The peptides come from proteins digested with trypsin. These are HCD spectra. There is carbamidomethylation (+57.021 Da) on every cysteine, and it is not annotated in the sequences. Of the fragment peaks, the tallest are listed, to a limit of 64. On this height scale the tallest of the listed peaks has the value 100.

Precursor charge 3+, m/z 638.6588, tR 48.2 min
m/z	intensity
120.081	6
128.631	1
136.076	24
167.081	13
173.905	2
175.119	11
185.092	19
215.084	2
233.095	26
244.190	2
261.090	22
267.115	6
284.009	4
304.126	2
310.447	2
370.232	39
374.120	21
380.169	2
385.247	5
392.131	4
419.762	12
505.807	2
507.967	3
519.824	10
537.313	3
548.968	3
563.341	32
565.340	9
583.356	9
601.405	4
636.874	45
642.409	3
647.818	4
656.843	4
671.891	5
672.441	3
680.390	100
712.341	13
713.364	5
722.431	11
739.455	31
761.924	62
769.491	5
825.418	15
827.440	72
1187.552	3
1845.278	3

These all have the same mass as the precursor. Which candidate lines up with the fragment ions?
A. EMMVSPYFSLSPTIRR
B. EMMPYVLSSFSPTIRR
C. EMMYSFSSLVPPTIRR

C, namely EMMYSFSSLVPPTIRR.

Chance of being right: 0.99
Fragment matches:
- y1 +R, 175.119
- y5, 642.409
- y6 +P, 739.455
- y6 2+, 370.232
- y7 2+ +V, 419.762
- y9 2+ +SL, 519.824
- y10 2+ +S, 563.341
- y11 2+ +F, 636.874
- y12 2+ +S, 680.390
- y13 2+ +Y, 761.924
- y14 2+ +M, 827.440
- b2 +EM, 261.090
- b3 +M, 392.131
- y6-NH3, 722.431
- b3-H2O, 374.120
- a2, 233.095
- imm. F, 120.081
- imm. Y, 136.076